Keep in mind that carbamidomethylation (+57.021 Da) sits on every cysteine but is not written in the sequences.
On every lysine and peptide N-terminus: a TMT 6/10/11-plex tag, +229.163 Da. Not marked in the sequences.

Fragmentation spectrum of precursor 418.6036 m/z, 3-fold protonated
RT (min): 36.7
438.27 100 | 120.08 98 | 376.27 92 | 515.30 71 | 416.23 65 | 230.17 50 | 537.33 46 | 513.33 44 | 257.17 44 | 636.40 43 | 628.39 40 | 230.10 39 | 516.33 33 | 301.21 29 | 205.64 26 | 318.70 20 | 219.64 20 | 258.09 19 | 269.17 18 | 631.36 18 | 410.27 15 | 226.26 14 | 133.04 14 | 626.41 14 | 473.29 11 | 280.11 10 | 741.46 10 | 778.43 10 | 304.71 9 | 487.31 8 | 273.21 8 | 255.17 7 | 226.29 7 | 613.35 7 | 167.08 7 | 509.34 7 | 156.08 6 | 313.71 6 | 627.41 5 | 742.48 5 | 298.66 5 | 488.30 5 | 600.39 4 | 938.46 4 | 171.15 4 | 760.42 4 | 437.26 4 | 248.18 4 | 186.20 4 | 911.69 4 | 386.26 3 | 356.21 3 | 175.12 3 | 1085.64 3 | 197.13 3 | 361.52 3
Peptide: ADVILHK
Confidence: almost certain
Chemical formula: C52[13C]8H102N12[15N]2O14
Precursor mass error: -1.5 ppm
Matched intensity: 42%
Bond coverage: 6 of 6
From protein: Phospholipid-transporting ATPase ABCA1 (ABCA1, O95477)
Protein positions: 175-181
Organism: Homo sapiens
Neutral mass: 1252.789 Da
Fragment assignments:
m/z 376.27: y1
m/z 513.33: y2
m/z 257.17: y2++
m/z 626.41: y3
m/z 313.71: y3++
m/z 301.21: b1
m/z 416.23: b2
m/z 515.30: b3
m/z 628.39: b4
m/z 741.46: b5
m/z 273.21: a1
m/z 487.31: a3
m/z 600.39: a4
m/z 230.17: tag ion

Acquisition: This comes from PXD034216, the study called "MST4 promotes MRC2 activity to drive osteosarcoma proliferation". The biological source of the sample is Homo sapiens. Conditions of this sample: strain: SaOS-2; material: osteosarcoma cells; tmt mix: MST4 overexpression and empty vector control, three replicates each. Protease used: trypsin. Instrument used: Orbitrap Fusion. Fragmentation used: HCD.